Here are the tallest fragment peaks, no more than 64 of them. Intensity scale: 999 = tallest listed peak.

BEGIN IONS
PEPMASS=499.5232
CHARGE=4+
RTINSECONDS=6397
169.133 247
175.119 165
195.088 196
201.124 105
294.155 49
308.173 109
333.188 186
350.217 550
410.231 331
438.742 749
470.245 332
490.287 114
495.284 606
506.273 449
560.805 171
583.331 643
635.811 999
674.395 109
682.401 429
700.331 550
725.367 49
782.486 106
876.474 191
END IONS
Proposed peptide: VLHPVAGNSMLGHVIHSAR
Est. probability: 99%
Chemical formula: C87H143N29O23S | Error: +0.2 ppm | Share of listed intensity explained: 65% | Bond coverage: 12 of 18 | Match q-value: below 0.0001 | From protein: Bifunctional protein GlmU (glmU, Q88BX6) | Species: Pseudomonas putida | Neutral mass: 1994.064 Da | Residues the ladder does not order: V1-H3, P4-V5, A6-G7, N8-S9, S17-A18
Peak identities: 175.119 [y1]; 333.188 [y3]; 470.245 [y4]; 583.331 [y5]; 682.401 [y6]; 410.231 [y7^2]; 876.474 [y8]; 438.742 [y8^2]; 495.284 [y9^2]; 560.805 [y10^2]; 725.367 [y14^2]; 350.217 [b3]; 674.395 [b7]; 195.088 [int. GH]; 294.155 [int. GHV]; 308.173 [int. LGH]

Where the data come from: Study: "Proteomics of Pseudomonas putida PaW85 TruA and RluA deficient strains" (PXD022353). Organism: Pseudomonas putida KT2440. Recorded for this sample: strain: PaW85 (KT2440 isogenic); material: whole cells; genotype: wild type; medium: M9 glucose + casamino acids; time: mid-log phase. The sample was digested using trypsin. Instrument used: LTQ Orbitrap XL.